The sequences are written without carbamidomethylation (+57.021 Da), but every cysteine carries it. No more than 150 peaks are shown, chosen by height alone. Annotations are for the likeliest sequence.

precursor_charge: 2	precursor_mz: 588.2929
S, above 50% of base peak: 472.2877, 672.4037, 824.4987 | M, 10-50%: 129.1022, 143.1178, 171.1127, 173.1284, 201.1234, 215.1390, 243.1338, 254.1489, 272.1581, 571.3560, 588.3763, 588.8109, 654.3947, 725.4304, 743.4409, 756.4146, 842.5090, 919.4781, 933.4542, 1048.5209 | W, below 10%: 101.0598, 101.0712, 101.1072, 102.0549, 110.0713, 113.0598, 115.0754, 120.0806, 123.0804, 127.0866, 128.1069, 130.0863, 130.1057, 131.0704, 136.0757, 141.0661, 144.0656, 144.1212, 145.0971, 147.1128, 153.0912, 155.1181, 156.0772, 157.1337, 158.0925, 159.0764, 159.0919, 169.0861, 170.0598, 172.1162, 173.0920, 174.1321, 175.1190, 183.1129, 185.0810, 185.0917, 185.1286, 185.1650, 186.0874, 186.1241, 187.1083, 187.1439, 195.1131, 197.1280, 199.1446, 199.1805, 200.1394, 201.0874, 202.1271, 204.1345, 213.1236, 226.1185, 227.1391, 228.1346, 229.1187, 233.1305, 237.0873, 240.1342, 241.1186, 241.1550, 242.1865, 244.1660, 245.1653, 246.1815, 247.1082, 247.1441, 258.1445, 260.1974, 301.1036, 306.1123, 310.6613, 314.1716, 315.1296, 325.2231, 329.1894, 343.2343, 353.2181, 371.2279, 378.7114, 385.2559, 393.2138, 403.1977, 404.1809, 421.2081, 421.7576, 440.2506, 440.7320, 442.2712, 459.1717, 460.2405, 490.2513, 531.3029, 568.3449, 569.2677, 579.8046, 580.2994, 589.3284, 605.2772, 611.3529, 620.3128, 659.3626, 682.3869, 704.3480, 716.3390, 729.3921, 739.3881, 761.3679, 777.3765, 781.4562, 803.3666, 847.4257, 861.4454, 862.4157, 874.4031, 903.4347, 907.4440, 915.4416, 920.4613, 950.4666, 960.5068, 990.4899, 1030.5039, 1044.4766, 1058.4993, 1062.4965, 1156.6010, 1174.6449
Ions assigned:
101.1072 imm K
102.0549 imm E
129.1022 y1-H2O
130.0863 y1-NH3
130.1057 y1-H2O 13C
147.1128 y1
215.1390 a2
243.1338 b2
314.1716 b3
490.2513 y4
605.2772 y5
704.3480 y6
761.3679 y7
862.4157 y8
915.4416 y9-H2O
933.4542 y9
1044.4766 y10-H2O
1062.4965 y10
Interpretation: LEATGVDDLDK
Chance of being right: 90%
Other contenders: none found
Precursor error: -0.4 ppm | Bond coverage: 8 of 10 | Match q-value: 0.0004 | Measured neutral mass: 1174.571 Da | Order not shown by the fragments: D8-D10

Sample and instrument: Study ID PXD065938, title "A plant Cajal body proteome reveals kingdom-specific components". The sample originates from Nicotiana benthamiana. The sample: material: leaf nuclear fractions and isolated Cajal bodies; extract: fluorescence-activated sorted nuclei and particles, crosslink reversed; method: label-free, Orbitrap Exploris 480, top20 HCD; pooled peak list. Protein digestion was performed with trypsin. Peaks come from MaxQuant's processed lists, in which most multiply charged fragments are given as 1+.